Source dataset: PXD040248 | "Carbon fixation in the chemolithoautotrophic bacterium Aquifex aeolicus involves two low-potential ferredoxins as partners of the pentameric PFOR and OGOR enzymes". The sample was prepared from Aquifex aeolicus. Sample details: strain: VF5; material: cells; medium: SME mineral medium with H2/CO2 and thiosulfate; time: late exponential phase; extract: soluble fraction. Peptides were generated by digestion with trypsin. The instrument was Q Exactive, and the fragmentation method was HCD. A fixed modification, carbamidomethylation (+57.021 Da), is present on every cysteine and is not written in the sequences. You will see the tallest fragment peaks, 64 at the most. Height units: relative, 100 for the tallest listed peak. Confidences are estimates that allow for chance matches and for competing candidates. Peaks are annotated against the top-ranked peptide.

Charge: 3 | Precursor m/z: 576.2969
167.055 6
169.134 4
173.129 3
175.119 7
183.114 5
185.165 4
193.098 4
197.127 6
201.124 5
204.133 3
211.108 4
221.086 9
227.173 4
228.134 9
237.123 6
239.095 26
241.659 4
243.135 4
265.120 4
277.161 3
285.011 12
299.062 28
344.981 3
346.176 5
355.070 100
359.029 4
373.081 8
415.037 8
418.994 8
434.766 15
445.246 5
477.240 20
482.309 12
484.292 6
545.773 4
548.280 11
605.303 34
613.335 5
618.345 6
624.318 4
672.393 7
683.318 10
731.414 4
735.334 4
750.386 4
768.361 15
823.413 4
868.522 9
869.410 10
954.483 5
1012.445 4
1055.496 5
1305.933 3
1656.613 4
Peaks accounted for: 175.119 y(1) +R, 477.240 y(5), 548.280 y(6) +A, 605.303 y(7) +G, 768.361 y(8) +Y, 869.410 y(9) +T, 1055.496 y(11) +SV, 750.386 y(15)++, 228.134 b(2) +LN, 346.176 y(3)-NH3, 211.108 b(2)-NH3, 445.246 int. PTFV
Ranking:
1. LNPTFVSVTYGAGGSTR (99%)
Elemental formula: C76H119N21O25
Error: +0.2 ppm
Bond coverage: 8 of 16
Taxon: Aquifex aeolicus
Precursor neutral mass: 1725.869 Da